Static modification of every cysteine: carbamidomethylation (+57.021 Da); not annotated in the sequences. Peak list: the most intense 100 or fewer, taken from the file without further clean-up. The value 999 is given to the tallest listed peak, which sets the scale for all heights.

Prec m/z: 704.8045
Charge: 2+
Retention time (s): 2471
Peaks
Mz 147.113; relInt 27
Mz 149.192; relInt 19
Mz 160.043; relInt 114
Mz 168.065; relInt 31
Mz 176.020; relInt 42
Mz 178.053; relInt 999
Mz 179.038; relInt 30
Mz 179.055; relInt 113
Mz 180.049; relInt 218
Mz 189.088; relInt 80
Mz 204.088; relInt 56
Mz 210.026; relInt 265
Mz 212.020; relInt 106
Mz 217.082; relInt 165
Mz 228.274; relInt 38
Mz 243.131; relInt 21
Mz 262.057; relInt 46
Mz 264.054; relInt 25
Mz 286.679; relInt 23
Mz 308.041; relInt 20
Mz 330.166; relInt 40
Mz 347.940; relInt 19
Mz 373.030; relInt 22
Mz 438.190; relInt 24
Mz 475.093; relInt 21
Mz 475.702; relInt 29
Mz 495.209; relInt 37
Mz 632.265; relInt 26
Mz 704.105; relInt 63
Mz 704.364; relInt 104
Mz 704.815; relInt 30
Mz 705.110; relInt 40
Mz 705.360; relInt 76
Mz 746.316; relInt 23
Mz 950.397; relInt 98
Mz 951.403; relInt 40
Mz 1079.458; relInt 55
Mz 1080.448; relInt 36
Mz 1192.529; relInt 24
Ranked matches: {"SELEGFNHGCMK": "99%"}
Explained intensity: 19%
Bond coverage: 8 of 11
Measured neutral mass: 1407.594 Da
What each peak is:
- 217.082: b2
- 950.397: y8
- 189.088: a2
- 330.166: b3
- 951.403: y8 M+1
- 495.209: y4
- 475.702: y8^2
- 147.113: y1
- 632.265: y5
- 438.190: y3
- 1192.529: y10
- 746.316: y6

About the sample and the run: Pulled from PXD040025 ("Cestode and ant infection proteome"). Derived from Temnothorax nylanderi. The proteins underwent trypsin digestion. MS/MS on Q Exactive HF, fragmentation by HCD.